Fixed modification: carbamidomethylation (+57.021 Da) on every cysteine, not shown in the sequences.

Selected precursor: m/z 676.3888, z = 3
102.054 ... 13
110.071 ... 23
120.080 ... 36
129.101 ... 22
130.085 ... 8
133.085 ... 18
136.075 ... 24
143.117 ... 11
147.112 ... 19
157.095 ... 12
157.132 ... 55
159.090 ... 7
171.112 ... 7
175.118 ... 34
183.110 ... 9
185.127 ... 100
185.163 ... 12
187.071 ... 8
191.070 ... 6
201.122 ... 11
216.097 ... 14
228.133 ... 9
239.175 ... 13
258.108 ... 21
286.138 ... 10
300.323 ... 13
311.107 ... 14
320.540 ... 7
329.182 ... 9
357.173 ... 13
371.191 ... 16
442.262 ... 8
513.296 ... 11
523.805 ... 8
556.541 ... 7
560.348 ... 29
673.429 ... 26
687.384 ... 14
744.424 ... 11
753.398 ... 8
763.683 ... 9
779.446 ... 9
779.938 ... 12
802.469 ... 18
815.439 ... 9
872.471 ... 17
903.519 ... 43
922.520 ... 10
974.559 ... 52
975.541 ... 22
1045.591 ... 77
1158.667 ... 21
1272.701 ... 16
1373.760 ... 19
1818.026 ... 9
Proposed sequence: LAVGEALTNLAATEIGSLKR - 0.99
Modified residues: none
Elemental formula: C88H155N25O29
Calculated monoisotopic mass: 2026.1423 Da
Precursor mass error: +1.1 ppm
Intensity explained: 69%
Bonds covered: 13 of 19
Residues the ladder does not order: L1-A2, G4-E5, A6-L7, G16-K19
Annotation: 102.054 imm. E; 129.101 internal-VG-CO; 143.117 internal-AV-CO; 157.095 internal-VG; 157.132 a2; 171.112 internal-AV; 175.118 y1; 183.110 internal-SL-H2O; 185.127 b2; 187.071 internal-GE; 201.122 internal-SL; 216.097 internal-TN; 228.133 internal-NL; 258.108 internal-GEA; 286.138 internal-VGE; 357.173 internal-AVGE; 371.191 internal-GEAL; 442.262 internal-LTNL; 560.348 y5; 673.429 y6; 687.384 y13²⁺; 779.446 y15²⁺; 802.469 y7; 872.471 y17²⁺; 903.519 y8; 974.559 y9; 1045.591 y10; 1158.667 y11; 1272.701 y12; 1373.760 y13

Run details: enzyme=trypsin. Spectra from Q Exactive HF-X.